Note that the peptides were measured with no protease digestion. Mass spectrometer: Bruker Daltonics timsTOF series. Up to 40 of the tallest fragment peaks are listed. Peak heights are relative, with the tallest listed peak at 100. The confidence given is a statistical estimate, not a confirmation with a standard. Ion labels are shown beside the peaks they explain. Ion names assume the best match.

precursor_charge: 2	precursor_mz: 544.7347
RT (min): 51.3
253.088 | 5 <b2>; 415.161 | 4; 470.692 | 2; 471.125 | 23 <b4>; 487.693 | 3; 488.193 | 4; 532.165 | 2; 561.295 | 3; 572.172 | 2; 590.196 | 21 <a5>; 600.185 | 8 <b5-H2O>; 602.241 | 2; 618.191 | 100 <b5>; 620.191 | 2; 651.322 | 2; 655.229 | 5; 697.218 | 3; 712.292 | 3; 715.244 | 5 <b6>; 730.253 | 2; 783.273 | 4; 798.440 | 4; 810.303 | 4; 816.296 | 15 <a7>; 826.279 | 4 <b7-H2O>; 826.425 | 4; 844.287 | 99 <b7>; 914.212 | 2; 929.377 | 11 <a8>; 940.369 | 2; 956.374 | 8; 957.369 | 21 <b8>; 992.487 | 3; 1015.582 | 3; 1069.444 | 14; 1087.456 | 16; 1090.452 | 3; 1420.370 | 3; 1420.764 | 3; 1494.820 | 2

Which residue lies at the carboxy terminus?
It is leucine or isoleucine (L/I).

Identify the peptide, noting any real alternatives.
* DHCDFPELL (confidence 99%)

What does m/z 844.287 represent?
At m/z 844.287: b7, corresponding to the first 7 residues (DHCDFPE), charge 1+.